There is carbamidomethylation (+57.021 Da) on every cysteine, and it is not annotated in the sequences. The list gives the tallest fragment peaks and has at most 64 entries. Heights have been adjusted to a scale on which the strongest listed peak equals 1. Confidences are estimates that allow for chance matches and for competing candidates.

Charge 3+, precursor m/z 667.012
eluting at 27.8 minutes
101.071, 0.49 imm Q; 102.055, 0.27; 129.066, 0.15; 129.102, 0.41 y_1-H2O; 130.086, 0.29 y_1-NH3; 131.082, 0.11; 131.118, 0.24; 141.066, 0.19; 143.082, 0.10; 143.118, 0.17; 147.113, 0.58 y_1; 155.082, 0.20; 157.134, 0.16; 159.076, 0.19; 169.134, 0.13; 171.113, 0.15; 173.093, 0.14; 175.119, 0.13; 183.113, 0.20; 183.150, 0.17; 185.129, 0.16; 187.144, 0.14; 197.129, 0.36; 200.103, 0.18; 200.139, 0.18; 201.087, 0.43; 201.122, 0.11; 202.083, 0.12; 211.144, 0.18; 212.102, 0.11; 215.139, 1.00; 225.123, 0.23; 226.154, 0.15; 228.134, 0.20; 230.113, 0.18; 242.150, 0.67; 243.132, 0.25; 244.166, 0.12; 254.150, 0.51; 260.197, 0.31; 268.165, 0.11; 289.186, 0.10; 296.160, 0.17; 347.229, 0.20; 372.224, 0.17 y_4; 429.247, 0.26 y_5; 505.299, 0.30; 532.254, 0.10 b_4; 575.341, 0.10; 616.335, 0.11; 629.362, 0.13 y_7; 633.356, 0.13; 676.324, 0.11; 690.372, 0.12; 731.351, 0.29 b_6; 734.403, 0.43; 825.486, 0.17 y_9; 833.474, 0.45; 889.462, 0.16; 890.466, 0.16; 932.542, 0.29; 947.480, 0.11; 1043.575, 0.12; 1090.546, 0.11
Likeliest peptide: RM[Oxidation]LDAQVQTDPVSIGPAGK, probability 0.90
PTMs: oxidation on M2
Bonds covered: 7 of 18
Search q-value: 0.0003
Species: Felis catus
Observed mass: 1998.014 Da
Probably mixed in: GTIQVVTQGTSLK (2+, m/z 666.39): b_2 (159.076), y_2 (260.197), y_3 (347.229), y_5 (505.299), y_6 (633.356), y_7 (734.403), y_8 (833.474), y_9 (932.542)

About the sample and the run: Source species: Felis catus. The proteins underwent trypsin digestion. Instrument and fragmentation method: Q Exactive HF, HCD.